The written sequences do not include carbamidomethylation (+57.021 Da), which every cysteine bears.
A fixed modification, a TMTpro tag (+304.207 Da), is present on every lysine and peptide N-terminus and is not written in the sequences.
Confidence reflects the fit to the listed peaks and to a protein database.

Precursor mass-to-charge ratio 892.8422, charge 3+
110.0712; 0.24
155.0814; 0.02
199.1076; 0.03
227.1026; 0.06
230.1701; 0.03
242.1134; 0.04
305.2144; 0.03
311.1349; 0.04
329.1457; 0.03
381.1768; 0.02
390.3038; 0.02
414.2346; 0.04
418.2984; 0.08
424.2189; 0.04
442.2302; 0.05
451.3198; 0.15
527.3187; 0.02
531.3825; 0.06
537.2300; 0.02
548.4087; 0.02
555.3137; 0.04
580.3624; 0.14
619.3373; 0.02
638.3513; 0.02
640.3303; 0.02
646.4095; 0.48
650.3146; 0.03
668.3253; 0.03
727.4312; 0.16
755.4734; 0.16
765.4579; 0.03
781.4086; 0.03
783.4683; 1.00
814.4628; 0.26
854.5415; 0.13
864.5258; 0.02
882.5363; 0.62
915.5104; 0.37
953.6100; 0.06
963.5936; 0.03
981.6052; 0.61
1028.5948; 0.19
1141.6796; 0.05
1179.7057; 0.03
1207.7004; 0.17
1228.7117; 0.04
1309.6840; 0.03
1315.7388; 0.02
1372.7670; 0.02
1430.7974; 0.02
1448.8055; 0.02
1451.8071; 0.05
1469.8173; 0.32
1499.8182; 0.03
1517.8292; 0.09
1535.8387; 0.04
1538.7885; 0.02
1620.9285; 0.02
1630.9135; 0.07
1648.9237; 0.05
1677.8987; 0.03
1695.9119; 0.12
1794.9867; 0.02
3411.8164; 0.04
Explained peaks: {"y_1+": 451.3198, "y_2+": 580.3624, "y_3+": 727.4312, "y_4+": 814.4628, "y_5+": 915.5104, "y_6+": 1028.5948, "y_7+": 1141.6796, "y_8+": 1228.7117, "y_9+": 1315.7388, "y_10+": 1372.7670, "y_11+": 1469.8173, "y_13+": 1695.9119, "y_14+": 1794.9867, "b_1+": 418.2984, "b_2+": 531.3825, "b_3+": 646.4095, "b_4+": 783.4683, "b_5+": 882.5363, "b_6+": 981.6052, "b_8+": 1207.7004, "b_11+": 1448.8055, "b_12+": 1535.8387, "b_13+": 1648.9237, "y_11-H2O+": 1451.8071, "y_13-H2O+": 1677.8987, "b_4-H2O+": 765.4579, "b_5-H2O+": 864.5258, "b_6-H2O+": 963.5936, "b_11-H2O+": 1430.7974, "b_12-H2O+": 1517.8292, "b_13-H2O+": 1630.9135, "a_1+": 390.3038, "a_4+": 755.4734, "a_5+": 854.5415, "a_6+": 953.6100, "a_8+": 1179.7057, "a_13+": 1620.9285, "int PG": 155.0814, "int PE-CO": 199.1076, "int PE": 227.1026, "int PGS": 242.1134, "int PGSS": 329.1457, "int PEPG": 381.1768, "int PGSSL": 442.2302, "int PGSSLL": 555.3137, "H immonium": 110.0712, "tag ion": 305.2144}
Rank 1: IIDHVVPEPGSSLLTSFEK
Match confidence: 0.99
Modifications: only the fixed ones; Molecular formula: C110[13C]14H200N24[15N]4O36; Share of listed intensity explained: 93%; Bonds covered: 17 of 18; Source protein: Dihydropyrimidinase-related protein 1 (Crmp1, Q62950); Residues: 104-122; Species: Rattus norvegicus; Order not fixed by the main ion series: P7-E8

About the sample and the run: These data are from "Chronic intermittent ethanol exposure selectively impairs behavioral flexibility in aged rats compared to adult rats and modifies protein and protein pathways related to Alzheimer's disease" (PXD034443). The sample was taken from Rattus norvegicus. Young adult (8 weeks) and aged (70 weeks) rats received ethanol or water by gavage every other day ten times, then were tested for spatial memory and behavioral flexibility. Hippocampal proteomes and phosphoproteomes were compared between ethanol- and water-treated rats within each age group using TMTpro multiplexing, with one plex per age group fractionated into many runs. The sample: material: hippocampus; time: young adult (8 weeks old at start); tmt mix: ethanol gavage and water gavage rats; fraction: 7. Proteolytic enzyme: trypsin. MS used: Q Exactive HF.